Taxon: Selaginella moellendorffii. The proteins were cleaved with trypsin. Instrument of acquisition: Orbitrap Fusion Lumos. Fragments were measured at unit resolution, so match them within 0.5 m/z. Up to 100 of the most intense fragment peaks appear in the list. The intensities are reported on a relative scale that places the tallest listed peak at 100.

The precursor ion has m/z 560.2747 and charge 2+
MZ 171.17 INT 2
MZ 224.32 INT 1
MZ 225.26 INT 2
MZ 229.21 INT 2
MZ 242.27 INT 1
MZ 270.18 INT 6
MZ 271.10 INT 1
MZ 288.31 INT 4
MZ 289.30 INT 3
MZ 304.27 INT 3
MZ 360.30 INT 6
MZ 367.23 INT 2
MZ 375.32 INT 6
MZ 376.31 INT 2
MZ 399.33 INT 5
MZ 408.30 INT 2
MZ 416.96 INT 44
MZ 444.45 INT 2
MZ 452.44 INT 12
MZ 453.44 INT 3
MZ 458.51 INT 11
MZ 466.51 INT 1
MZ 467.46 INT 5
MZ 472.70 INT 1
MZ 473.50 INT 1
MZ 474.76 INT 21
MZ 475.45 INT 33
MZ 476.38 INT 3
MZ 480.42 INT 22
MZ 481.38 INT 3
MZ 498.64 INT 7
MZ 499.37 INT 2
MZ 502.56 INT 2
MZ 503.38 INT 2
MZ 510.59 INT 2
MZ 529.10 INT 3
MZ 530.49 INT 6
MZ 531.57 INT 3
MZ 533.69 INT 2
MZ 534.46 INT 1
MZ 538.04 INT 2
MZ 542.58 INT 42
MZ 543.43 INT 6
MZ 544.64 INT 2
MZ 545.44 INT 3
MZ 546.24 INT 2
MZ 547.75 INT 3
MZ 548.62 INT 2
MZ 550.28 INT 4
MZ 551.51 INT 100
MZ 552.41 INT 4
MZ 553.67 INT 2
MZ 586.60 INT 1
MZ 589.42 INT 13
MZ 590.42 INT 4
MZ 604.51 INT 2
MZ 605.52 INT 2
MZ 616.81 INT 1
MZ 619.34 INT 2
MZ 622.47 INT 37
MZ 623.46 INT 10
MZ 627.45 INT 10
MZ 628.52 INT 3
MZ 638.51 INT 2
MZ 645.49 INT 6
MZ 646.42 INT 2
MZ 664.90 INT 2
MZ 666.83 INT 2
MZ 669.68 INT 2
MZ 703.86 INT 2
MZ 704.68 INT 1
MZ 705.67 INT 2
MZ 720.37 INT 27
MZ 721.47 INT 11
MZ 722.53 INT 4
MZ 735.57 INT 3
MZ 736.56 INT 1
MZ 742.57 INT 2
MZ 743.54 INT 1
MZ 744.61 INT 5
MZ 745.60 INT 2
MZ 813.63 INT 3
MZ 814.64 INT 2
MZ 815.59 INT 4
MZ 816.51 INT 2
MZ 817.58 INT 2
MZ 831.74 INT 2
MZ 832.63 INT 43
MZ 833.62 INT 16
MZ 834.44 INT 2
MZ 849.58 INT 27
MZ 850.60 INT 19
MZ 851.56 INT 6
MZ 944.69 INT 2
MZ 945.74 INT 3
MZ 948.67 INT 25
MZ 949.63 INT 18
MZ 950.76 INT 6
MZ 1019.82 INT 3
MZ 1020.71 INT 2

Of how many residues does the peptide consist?
10 residues.

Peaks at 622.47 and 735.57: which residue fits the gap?
Here the gap is 113.10, a match for leucine or isoleucine (L/I) with its residue mass of 113.08.

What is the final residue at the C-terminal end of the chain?
Arginine, symbol R.

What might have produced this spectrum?
EGTPIFDANR
Estimated confidence: near certain

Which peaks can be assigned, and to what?
b3-H2O at 270.18, b3 at 288.31, y3 at 360.30, b4-H2O at 367.23, y7^2 at 416.96, y8-H2O^2 or y4-NH3 at 458.51, y4 at 475.45, y4 13C at 476.38, b5-H2O at 480.42, b5-H2O 13C at 481.38, prec-H2O^2 at 551.51, y5-NH3 at 605.52, y5 at 622.47, y5 13C at 623.46, b6-H2O at 627.45, b6-H2O 13C at 628.52, b6 at 645.49, b6 13C at 646.42, y6 at 735.57, y6 13C at 736.56, b8-H2O at 813.63, y7-NH3 at 815.59, y7-NH3 13C at 816.51, y7 at 832.63, y7 13C at 833.62, b9 at 945.74

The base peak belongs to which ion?
Peak m/z 551.51 -> prec-H2O^2: the whole peptide after loss of water.